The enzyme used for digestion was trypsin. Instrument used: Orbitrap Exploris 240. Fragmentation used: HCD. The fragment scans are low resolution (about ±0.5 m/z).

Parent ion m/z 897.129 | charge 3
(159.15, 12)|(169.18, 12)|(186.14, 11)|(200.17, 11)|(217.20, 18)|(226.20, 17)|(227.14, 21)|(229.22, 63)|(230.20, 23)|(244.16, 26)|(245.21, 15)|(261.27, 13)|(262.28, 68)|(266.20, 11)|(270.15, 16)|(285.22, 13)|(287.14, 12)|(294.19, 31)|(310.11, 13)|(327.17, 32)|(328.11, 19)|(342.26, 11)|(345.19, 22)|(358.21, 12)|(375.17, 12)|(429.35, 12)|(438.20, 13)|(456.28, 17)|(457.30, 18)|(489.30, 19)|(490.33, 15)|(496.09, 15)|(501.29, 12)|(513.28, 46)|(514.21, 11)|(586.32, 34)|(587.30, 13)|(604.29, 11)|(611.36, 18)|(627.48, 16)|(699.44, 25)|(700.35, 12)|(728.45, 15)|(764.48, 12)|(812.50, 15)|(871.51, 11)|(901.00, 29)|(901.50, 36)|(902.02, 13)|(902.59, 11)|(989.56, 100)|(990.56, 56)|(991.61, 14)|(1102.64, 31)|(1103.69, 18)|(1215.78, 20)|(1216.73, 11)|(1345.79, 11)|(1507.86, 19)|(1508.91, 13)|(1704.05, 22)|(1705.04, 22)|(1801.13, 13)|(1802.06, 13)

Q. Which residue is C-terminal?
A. Arginine, R.

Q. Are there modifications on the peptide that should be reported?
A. No modification to report.

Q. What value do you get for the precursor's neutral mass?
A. First m/z − 1.00728, then × 3: 2688.365 Da.

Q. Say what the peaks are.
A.
m/z 262.28: y_2
m/z 490.33: y_4
m/z 627.48: y_5
m/z 764.48: y_6
m/z 989.56: y_8
m/z 1102.64: y_9
m/z 1215.78: y_10
m/z 1507.86: y_12
m/z 1704.05: y_14
m/z 1801.13: y_15
m/z 901.00: y_15^2
m/z 244.16: b_2
m/z 345.19: b_3
m/z 1345.79: b_12
m/z 226.20: b_2-H2O
m/z 227.14: b_2-NH3
m/z 327.17: b_3-H2O
m/z 456.28: b_4-NH3
m/z 513.28: b_5-NH3
m/z 611.36: b_6-H2O
m/z 871.51: b_8-H2O
m/z 514.21: b_5-NH3 13C
m/z 990.56: y_8 13C
m/z 1103.69: y_9 13C
m/z 1216.73: y_10 13C
m/z 1508.91: y_12 13C
m/z 1705.04: y_14 13C
m/z 1802.06: y_15 13C

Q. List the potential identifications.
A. QDTQGVIFPPVYEILPQHHLDSR (confidence 99%)

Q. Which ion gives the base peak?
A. Ion y_8 is the peak at m/z 989.56: the last 8 residues (PQHHLDSR), charge 1+.